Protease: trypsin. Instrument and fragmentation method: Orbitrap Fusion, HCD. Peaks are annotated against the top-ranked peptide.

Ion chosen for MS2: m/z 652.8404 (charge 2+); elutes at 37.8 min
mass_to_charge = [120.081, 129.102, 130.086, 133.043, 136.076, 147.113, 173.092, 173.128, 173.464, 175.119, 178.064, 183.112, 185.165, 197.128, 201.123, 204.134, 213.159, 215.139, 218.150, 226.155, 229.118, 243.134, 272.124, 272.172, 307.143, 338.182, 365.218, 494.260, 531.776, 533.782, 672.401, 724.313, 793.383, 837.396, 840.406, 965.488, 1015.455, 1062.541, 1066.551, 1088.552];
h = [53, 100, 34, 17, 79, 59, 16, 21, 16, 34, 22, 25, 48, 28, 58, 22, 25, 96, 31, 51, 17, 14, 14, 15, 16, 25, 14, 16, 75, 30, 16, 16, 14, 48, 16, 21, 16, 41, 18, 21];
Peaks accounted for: y1 (147.11), y2 (218.15), y3 (365.22), y4 (494.26), y6 (724.31), y7 (837.40), y8 (965.49), y9 (1062.54), y9++ (531.78), b2 (243.13), y1-H2O (129.10), y1-NH3 (130.09), y2-NH3 (201.12), a2 (215.14), internal-PK (226.16), internal-LD (229.12), F immonium (120.08)
Best hit: ELPKLDDEFAK
How sure: near certain
Molecular formula: C59H93N13O20
Calculated monoisotopic mass: 1303.6660 Da
Error: +0.2 ppm
Share of listed intensity explained: 57%
Bonds covered: 8 of 10
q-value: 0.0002
Observed mass: 1303.666 Da